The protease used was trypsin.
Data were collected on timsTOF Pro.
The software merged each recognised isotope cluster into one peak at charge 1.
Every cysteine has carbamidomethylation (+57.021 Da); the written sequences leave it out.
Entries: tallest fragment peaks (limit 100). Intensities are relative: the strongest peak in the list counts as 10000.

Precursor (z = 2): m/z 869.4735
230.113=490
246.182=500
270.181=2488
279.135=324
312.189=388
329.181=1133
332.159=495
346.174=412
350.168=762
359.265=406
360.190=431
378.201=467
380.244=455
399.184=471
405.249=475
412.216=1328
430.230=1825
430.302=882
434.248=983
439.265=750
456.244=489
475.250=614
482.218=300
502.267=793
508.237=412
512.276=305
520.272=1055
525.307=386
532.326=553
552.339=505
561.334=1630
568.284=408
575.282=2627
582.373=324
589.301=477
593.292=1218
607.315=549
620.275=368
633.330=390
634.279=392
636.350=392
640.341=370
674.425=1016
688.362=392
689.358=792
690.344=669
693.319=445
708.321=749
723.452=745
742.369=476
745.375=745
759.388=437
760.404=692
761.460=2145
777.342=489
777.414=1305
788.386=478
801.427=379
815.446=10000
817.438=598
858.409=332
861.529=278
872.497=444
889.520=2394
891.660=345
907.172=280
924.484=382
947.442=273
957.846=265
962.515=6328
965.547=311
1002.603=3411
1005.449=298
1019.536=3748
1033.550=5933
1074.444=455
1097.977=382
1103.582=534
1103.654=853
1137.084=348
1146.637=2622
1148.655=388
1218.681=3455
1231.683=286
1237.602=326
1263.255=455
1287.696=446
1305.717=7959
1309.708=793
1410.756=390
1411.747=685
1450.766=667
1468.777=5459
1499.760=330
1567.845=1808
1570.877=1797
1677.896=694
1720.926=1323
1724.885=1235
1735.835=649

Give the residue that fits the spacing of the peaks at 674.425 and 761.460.
The match is serine (S): gap 87.035, residue mass 87.032.

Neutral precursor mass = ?
Result 1736.932 Da; calc: (m/z − 1.00728) × 2.

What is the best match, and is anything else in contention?
AVVYSN(deam)TIQSIMAIVK
P(correct): 0.99

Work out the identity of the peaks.
246.182: y2, 270.181: b3, 329.181: IQS internal, 359.265: y3, 430.230: TIQS internal, 430.302: y4, 502.267: b5-H2O, 520.272: b5, 674.425: y6, 761.460: y7, 872.497: y8-NH3, 889.520: y8, 1002.603: y9, 1103.654: y10, 1218.681: y11, 1287.696: y12-H2O, 1305.717: y12, 1450.766: y13-H2O, 1468.777: y13, 1567.845: y14

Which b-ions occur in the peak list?
b3 and b5.

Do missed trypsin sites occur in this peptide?
Count: 0.

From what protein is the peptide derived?
Guanine nucleotide-binding protein G(i) subunit alpha-2 (GNAI2, P04899), residues 71 to 86.